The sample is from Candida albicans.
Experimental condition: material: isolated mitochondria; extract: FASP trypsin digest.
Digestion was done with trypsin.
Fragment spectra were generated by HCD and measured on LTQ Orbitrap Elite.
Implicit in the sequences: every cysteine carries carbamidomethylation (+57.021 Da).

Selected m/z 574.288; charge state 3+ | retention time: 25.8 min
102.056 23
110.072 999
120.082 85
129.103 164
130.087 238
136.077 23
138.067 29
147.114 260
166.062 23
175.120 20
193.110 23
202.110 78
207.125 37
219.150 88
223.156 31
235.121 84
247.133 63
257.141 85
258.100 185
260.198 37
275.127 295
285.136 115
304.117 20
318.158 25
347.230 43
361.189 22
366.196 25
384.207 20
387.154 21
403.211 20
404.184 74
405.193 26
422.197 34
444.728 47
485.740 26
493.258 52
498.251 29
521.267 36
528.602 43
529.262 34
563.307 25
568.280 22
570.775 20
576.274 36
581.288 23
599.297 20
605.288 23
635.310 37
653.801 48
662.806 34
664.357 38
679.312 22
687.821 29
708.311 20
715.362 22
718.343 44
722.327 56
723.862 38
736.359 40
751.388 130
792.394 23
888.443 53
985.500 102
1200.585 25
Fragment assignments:
ion	m/z
y1 +K	147.11
y2 +I	260.20
y3 +S	347.23
y5 +SE	563.31
y6 +T	664.36
y7 +S	751.39
y8 +H	888.44
y8++	444.73
y9 +P	985.50
y9++	493.26
y11 +NT	1200.59
y13++ +FV	723.86
y14++ +H	792.39
y14+++	528.60
b2 +HH	275.13
b2++	138.07
b3 +F	422.20
b4 +V	521.27
b5 +N	635.31
b5++	318.16
b6 +T	736.36
b8++ +PH	485.74
b9++ +S	529.26
b12++ +TSE	687.82
y1-H2O	129.10
y1-NH3	130.09
y13-NH3++	715.36
b3-H2O	404.18
b6-H2O	718.34
b10-H2O++	570.78
b12-NH3++	679.31
b13-H2O++	722.33
a2	247.13
parent-H2O+++	568.28
PH-CO internal	207.13
PH internal	235.12
HF-CO internal	257.14
HF internal	285.14
SES internal	304.12
FVN internal	361.19
HFV internal	384.21
HFVN internal	498.25
imm E	102.06
imm H	110.07
imm F	120.08
Interpretation: HHFVNTPHSTSESIK, 0.99
PTMs: none; Chemical formula: C75H113N23O24; Calculated monoisotopic mass: 1719.8329 Da; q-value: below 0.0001; From protein: Glycine cleavage system P protein (GCV2, A0A1D8PE97); Location: 766-780; Species: Candida albicans; Stretches of unproven order: S11-E12